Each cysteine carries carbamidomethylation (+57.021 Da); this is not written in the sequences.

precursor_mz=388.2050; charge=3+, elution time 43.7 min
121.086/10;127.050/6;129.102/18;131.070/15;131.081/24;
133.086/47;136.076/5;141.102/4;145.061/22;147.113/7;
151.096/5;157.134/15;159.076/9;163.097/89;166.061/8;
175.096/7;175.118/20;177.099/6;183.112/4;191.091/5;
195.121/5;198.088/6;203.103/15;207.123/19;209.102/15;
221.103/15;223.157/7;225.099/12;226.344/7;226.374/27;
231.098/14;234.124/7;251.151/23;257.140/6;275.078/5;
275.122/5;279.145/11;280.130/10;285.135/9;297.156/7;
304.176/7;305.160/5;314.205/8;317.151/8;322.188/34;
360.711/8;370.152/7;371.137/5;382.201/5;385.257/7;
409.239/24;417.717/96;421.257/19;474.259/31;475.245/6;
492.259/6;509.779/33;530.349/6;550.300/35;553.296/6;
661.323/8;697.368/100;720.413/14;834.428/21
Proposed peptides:
* GSALHFEVFR (confidence 99%)
Mass error: +0.1 ppm
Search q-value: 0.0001
Observed mass: 1161.593 Da
Stretches of unproven order: none
Interpreted peaks: b2-H2O 127.05; SA-CO internal 131.08; b2 145.06; SA internal 159.08; y1 175.12; b3-H2O 198.09; LH-CO internal 223.16; LH internal 251.15; HF-CO internal 257.14; HF internal 285.14; y2-H2O 304.18; y2-NH3 305.16; y2 322.19; p-H2O 3+ 382.20; y6 2+ 417.72; y3 421.26; y7 2+ 474.26; y8 2+ 509.78; y4 550.30; y9 2+ 553.30; y5 697.37; y6 834.43

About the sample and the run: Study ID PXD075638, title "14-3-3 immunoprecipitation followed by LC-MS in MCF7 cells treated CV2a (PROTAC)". The sample under study is from Homo sapiens. Recorded for this sample: strain: MCF7; material: cells; extract: pan-14-3-3 immunoprecipitation. Cleavage enzyme: trypsin. For these measurements the instrument was Orbitrap Exploris 480 and fragmentation was done by HCD.